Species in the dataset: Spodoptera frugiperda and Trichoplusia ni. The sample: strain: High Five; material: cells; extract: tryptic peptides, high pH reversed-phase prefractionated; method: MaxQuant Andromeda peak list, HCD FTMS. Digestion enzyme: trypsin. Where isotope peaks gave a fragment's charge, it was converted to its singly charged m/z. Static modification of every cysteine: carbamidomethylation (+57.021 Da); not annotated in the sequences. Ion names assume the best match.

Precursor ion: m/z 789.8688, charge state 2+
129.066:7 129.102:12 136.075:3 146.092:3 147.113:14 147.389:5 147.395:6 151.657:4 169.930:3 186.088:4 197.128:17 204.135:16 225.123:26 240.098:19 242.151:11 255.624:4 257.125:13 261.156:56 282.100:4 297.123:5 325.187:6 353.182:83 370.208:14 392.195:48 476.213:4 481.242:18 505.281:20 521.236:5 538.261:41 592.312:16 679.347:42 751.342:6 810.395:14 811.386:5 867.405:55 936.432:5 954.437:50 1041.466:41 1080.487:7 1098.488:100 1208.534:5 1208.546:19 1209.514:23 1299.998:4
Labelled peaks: y1-H2O = 129.102, y1 = 147.113, int(QG) = 186.088, a2 = 197.128, y2 = 204.135, b2 = 225.123, int(LQ) = 242.151, int(QQ) = 257.125, y3 = 261.156, a3 = 325.187, b3 = 353.182, int(LQQ) = 370.208, y4 = 392.195, b4 = 481.242, y5 = 505.281, y11++ = 521.236, b5 = 538.261, y6 = 592.312, y7 = 679.347, b8-H2O = 751.342, y9 = 867.405, y10-H2O = 936.432, y10 = 954.437, y11 = 1041.466, y12-H2O = 1080.487, y12 = 1098.488, y13-H2O = 1208.534, y13-NH3 = 1209.514
Best candidate: [-17.0265]-QLQQGSSGMSSLMGGK, high
Mods: cyclisation to pyroglutamate on the N-terminus
Molecular formula: C63H107N19O24S2
Calculated monoisotopic mass: 1577.7178 Da
Bonds covered: 13 of 15
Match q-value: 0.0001
Taxon: Trichoplusia ni
Precursor neutral mass: 1577.723 Da
Order not fixed by the main ion series: Q1-L2, G8-M9